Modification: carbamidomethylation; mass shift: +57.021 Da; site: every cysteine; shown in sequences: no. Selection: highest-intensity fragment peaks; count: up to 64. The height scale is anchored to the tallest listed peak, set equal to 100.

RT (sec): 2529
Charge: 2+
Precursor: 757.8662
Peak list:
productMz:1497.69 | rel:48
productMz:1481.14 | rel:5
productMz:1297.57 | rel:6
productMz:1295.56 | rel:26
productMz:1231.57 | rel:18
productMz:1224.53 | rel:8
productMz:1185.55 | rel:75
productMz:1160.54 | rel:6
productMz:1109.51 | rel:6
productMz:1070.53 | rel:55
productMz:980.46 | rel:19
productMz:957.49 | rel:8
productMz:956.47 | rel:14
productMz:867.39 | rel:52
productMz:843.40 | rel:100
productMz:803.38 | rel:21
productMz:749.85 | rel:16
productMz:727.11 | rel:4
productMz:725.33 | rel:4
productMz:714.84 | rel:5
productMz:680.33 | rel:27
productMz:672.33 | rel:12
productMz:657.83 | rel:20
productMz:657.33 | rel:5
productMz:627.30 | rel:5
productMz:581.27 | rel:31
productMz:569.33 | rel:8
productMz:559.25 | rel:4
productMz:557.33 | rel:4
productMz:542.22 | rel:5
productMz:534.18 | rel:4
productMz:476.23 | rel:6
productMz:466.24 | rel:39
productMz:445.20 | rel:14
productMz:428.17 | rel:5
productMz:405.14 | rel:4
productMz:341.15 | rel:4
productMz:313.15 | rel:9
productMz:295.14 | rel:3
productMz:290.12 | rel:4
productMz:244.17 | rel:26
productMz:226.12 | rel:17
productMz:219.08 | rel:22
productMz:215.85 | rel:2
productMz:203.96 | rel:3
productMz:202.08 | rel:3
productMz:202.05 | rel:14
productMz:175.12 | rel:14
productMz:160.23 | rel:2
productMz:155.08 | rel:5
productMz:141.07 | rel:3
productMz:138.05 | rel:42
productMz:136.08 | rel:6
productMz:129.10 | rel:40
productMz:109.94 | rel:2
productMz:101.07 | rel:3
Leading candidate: SNKDNIYVDYQR
Match confidence: very strong, 99%
PTMs: none | Monoisotopic mass: 1513.7161 Da | Precursor mass error: +1.1 ppm | Share of listed intensity explained: 46% | Backbone bonds with an ion: 9 of 11 | Order taken from the database: S1-N2, Y10-Q11
Fragment ions:
- 175.12: y1
- 466.24: y3
- 581.27: y4
- 680.33: y5
- 843.40: y6
- 956.47: y7
- 1070.53: y8
- 1185.55: y9
- 657.33: y10++
- 202.08: b2
- 445.20: b4
- 559.25: b5
- 672.33: b6
- 313.15: b3-NH3
- 428.17: b4-NH3
- 542.22: b5-NH3
- 101.07: Q immonium
- 136.08: Y immonium
Probably co-isolated: AM[Oxidation]ADEISTM[Oxidation]EVER/2 at m/z 757.33, with b2 219.08, b3 290.12, b4 405.14, b5 534.18, y7 867.39, y9 1109.51

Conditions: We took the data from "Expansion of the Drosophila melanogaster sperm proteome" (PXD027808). Organism: Drosophila melanogaster. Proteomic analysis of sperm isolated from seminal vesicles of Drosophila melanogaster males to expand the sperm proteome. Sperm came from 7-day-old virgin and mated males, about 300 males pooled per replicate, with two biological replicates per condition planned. Recorded for this sample: strain: w1118; material: sperm from seminal vesicles; time: 7 days old; medium: cornmeal medium. The peptides result from digestion with trypsin. Instrument = Q Exactive.